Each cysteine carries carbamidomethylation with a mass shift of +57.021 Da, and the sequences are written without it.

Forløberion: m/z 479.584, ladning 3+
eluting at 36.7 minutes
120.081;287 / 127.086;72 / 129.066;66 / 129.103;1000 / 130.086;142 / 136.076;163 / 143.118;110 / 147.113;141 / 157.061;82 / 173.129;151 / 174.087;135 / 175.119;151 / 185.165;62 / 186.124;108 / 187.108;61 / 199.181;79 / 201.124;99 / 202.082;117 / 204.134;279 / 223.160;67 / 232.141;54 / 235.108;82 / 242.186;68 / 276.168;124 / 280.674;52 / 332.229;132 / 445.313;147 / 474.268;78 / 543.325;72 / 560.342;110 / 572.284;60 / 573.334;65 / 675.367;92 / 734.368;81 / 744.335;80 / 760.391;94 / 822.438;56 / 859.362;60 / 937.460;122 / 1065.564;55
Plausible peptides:
1. NSGIKDFDDLKGK, almost certain, 99%
Modifications: none | Formula: C62H101N17O22 | Theoretical neutral mass: 1435.7307 Da | Intensity explained: 61% | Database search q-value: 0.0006 | Order taken from the database: N1-S2, G3-I4
Explained peaks:
m/z 129.103: y1-H2O
m/z 120.081: Imm-F
m/z 204.134: y2
m/z 445.313: y4
m/z 130.086: y1-NH3
m/z 147.113: y1
m/z 174.087: a2
m/z 332.229: y3
m/z 937.460: y8
m/z 202.082: b2
m/z 560.342: y5
m/z 186.124: y2-H2O
m/z 675.367: y6
m/z 223.160: y4^2
m/z 187.108: y2-NH3
m/z 822.438: y7
m/z 1065.564: y9
m/z 280.674: y5^2

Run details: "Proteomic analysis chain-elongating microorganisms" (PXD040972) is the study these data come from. Sample details: organism: Clostridium kluyveri-dominated enrichment culture; material: cell pellet; medium: mineral medium. Digest: trypsin. Spectra from Q Exactive, fragmentation method HCD.